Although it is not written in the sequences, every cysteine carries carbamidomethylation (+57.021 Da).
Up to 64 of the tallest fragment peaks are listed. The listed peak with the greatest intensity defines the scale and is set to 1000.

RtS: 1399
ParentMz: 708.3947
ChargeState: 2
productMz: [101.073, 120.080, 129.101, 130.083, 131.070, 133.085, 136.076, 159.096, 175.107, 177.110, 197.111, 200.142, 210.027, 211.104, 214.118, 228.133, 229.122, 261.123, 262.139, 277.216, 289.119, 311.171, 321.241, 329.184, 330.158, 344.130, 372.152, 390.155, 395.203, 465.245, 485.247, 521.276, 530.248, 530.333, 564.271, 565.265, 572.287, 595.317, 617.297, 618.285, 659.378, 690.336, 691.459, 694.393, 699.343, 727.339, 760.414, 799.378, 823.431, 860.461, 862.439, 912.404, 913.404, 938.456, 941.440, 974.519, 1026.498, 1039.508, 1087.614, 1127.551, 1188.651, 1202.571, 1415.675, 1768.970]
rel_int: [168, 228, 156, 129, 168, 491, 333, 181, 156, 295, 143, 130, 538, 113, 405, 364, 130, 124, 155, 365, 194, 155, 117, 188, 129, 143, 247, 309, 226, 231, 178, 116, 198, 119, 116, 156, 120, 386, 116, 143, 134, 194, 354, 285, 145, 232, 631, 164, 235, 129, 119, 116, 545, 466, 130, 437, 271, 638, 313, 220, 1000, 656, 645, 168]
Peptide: VQTLDVTEILER
Probability: 0.99
Elemental formula: C61H106N16O22; Calculated mass: 1414.7668 Da; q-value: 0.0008; Observed mass: 1414.775 Da
Identified fragments: 530.333 y4 | 659.378 y5 | 760.414 y6 | 974.519 y8 | 1087.614 y9 | 1188.651 y10 | 228.133 b2 | 329.184 b3 | 311.171 b3-H2O | 200.142 a2 | 101.073 immonium Q

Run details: The sample originates from Bacillus thuringiensis. Protein digestion was performed with trypsin. Instrument used: TripleTOF 6600.